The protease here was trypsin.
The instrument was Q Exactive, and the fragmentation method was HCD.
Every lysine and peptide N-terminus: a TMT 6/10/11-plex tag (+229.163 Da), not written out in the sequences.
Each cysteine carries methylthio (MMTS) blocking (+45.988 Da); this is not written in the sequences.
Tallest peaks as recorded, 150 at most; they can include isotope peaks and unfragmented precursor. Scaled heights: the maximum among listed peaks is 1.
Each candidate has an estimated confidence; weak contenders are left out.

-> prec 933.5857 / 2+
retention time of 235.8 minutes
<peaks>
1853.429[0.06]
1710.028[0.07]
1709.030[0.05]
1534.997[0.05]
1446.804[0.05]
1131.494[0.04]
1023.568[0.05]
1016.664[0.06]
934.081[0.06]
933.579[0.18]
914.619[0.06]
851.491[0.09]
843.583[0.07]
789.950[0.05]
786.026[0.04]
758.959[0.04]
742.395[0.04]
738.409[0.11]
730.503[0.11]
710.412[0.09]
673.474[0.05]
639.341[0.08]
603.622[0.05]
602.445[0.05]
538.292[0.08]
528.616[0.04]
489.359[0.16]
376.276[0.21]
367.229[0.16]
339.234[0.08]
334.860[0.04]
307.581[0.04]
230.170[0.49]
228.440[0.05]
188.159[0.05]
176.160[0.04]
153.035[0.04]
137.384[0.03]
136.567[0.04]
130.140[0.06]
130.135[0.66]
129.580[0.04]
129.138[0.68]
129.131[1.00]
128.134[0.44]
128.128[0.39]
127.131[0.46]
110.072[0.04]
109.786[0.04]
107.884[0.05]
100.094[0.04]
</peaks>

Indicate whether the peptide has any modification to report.
Negative.

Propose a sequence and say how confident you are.
HGNTVLTALGAILK - high

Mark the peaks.
immonium H = 110.072, reporter = 127.131, reporter = 128.128, reporter = 128.134, reporter = 129.131, reporter = 129.138, reporter = 130.135, reporter = 130.140, intact tag = 230.170, a1 = 339.234, b1 = 367.229, y1 = 376.276, y2 = 489.359, b3 = 538.292, y3 = 602.445, b4 = 639.341, y4 = 673.474, a5 = 710.412, y5 = 730.503, b5 = 738.409, y6 = 843.583, b6 = 851.491, y7 = 914.619, prec^2 = 933.579, prec^2 iso1 = 934.081, b8 = 1023.568

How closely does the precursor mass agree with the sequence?
The mass error is +3.4 ppm, as the calculated m/z is 933.5825.

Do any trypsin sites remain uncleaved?
No.